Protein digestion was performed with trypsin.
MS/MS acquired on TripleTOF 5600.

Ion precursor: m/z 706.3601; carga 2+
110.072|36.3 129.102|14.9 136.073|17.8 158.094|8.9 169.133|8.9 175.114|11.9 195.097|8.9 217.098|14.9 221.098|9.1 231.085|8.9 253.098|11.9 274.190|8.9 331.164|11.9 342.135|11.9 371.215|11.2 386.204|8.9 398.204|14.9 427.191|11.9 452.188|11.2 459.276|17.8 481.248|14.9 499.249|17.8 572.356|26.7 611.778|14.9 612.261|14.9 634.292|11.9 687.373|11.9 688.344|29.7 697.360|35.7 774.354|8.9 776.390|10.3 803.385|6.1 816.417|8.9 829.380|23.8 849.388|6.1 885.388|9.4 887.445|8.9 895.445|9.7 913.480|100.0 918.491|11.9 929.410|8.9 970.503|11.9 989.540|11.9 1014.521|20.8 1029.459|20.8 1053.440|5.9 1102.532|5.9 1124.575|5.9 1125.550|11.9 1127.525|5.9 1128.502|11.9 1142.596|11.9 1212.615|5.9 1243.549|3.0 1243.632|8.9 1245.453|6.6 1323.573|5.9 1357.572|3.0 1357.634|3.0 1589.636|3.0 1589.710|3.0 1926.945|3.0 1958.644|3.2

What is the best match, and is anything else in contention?
PATQTPEDIAAAAR
Confidence: secure

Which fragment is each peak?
[(158.094, "y1-NH3"), (331.164, "internal TQT"), (398.204, "b4"), (459.276, "y5"), (481.248, "b5-H2O"), (499.249, "b5"), (572.356, "y6"), (687.373, "y7"), (697.360, "precursor-H2O^2"), (816.417, "y8"), (913.480, "y9"), (1014.521, "y10"), (1124.575, "y11-H2O"), (1125.550, "y11-NH3"), (1142.596, "y11"), (1243.632, "y12")]

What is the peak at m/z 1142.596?
The identity of the m/z 1142.596 peak is y11: the last 11 residues (QTPEDIAAAAR), charge 1+.

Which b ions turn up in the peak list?
b4 and b5.